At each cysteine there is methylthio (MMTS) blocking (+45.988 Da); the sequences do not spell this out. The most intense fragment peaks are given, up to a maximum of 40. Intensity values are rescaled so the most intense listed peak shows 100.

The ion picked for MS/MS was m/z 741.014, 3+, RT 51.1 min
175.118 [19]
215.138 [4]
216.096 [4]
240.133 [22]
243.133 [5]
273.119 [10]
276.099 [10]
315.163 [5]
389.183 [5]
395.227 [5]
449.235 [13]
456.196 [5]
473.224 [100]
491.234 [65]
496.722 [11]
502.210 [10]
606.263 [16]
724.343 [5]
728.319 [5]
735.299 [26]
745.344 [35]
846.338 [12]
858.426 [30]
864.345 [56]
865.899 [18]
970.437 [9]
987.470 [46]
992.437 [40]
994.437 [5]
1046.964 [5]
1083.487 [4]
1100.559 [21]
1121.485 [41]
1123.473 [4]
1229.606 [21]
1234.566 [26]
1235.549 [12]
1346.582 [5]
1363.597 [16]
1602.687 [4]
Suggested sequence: KGESQTNIEIEKEEDW(ox)NR (prob. 0.75)
Measured neutral mass: 2220.020 Da
Annotation: 473.224: y3-H2O, 491.234: y3, 864.345: y6, 987.470: b9, 1121.485: y8, 992.437: y7, 745.344: b7, 858.426: b8, 1234.566: y9, 735.299: y5, 1100.559: b10, 1229.606: b11, 175.118: y1, 865.899: b15++, 606.263: y4, 1363.597: y10, 846.338: y6-H2O, 496.722: y7++, 502.210: internal-KEED, 970.437: b9-NH3, 728.319: b7-NH3, 243.133: internal-IE, 315.163: b3, 1046.964: y17++, 1346.582: y10-NH3, 215.138: internal-IE-CO, 216.096: internal-SQ

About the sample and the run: Source species: Saccharomyces cerevisiae. Recorded for this sample: material: whole cell lysate, affinity pulldown eluate; medium: YPD; time: mid-exponential phase. Proteins were subjected to digestion with trypsin. Tandem mass spectra were obtained on Q Exactive.